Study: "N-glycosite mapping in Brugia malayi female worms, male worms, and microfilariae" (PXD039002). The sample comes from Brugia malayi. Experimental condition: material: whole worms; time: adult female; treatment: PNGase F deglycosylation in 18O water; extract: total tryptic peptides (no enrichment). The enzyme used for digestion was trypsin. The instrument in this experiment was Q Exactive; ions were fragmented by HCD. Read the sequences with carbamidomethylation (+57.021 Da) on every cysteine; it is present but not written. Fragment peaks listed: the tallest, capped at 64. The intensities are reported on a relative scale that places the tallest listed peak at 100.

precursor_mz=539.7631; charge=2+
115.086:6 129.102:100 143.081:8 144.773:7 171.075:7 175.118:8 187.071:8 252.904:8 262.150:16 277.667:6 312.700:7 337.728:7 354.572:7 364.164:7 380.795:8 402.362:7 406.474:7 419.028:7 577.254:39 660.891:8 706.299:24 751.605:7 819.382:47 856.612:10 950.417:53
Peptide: KMLEGEESR
Certainty: firm
Could also be: n/a
Monoisotopic mass: 1077.5125 Da
Mass error: -0.8 ppm
Share of listed intensity explained: 47%
From protein: BMA-IFB-1, isoform b (bma-ifb-1, A0A0J9XVJ6)
Precursor neutral mass: 1077.512 Da
Order not shown by the fragments: G5-E7
Peak identities:
115.086 6 unknown
129.102 100 unknown
143.081 8 unknown
144.773 7 unknown
171.075 7 unknown
175.118 8 y1
187.071 8 int EG
252.904 8 unknown
262.150 16 y2
277.667 6 unknown
312.700 7 unknown
337.728 7 unknown
354.572 7 unknown
364.164 7 unknown
380.795 8 unknown
402.362 7 unknown
406.474 7 unknown
419.028 7 unknown
577.254 39 y5
660.891 8 unknown
706.299 24 y6
751.605 7 unknown
819.382 47 y7
856.612 10 unknown
950.417 53 y8